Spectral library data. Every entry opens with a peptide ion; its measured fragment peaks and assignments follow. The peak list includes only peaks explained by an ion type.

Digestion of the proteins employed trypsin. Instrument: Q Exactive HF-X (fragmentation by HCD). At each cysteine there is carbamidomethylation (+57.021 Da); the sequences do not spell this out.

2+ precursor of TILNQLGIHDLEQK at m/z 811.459
101.073 29 immonium Q
110.073 13 immonium H
129.104 33 y(1)-18
130.088 17 y(1)-17
147.115 38 y(1)
187.147 100 a(2)
215.142 82 b(2)
257.164 11 y(2)-18
258.147 19 y(2)-17
275.175 18 y(2)
328.229 16 b(3)
356.198 20 int. LNQ
386.210 16 y(3)-18
442.275 8 b(4)
517.307 17 y(4)
553.309 8 b(10)^2+
570.333 17 b(5)
582.320 8 y(10)-17^2+
632.334 20 y(5)
647.851 21 y(11)^2+
695.880 8 y(12)-17^2+
704.393 50 y(12)^2+
769.395 39 y(6)
802.948 16 prec-17^2+
882.484 12 y(7)
939.502 70 y(8)
1052.587 41 y(9)
1163.612 12 y(10)-17
1180.652 11 y(10)
1294.696 27 y(11)
1347.750 11 b(12)
1407.776 21 y(12)
Probability: 0.99

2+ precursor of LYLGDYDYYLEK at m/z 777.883
129.104 9 y(1)-18
130.088 8 y(1)-17
136.078 66 immonium Y
147.115 17 y(1)
249.163 100 a(2)
258.148 7 y(2)-18
276.159 10 y(2)
277.158 59 b(2)
286.146 4 int. LGD
389.245 13 y(3)
442.168 5 int. YDY
449.205 4 int. YLGD
552.310 12 y(4)
715.377 12 y(5)
830.406 7 y(6)
993.468 9 y(7)
1108.495 6 y(8)
1165.520 35 y(9)
1278.608 26 y(10)
Probability: 0.99

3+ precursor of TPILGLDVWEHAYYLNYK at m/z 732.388
110.073 22 immonium H
129.104 23 y(1)-18
130.088 15 y(1)-17
136.078 44 immonium Y
147.115 36 y(1)
159.094 21 immonium W
171.115 54 a(2)
199.111 52 b(2)
286.145 17 int. GLD
294.186 17 b(3)-18
310.179 34 y(2)
312.196 71 b(3)
324.232 16 int. PIL
328.191 36 int. LDV
397.286 10 a(4)
399.228 9 int. LGLD
407.203 10 y(3)-17
424.223 18 y(3)
425.280 26 b(4)
536.270 10 y(8)^2+
537.313 15 y(4)
693.834 23 y(10)^2+
698.708 31 y(17)^3+
700.365 16 y(5)
726.717 13 prec-17^3+
743.373 26 y(11)^2+
792.361 10 y(12)-17^2+
800.883 20 y(12)^2+
857.424 21 y(13)^2+
863.443 26 y(6)
885.942 82 y(14)^2+
934.479 28 y(7)
942.486 100 y(15)^2+
999.029 44 y(16)^2+
1071.520 34 y(8)
1200.575 26 y(9)
1386.668 19 y(10)
Probability: 0.99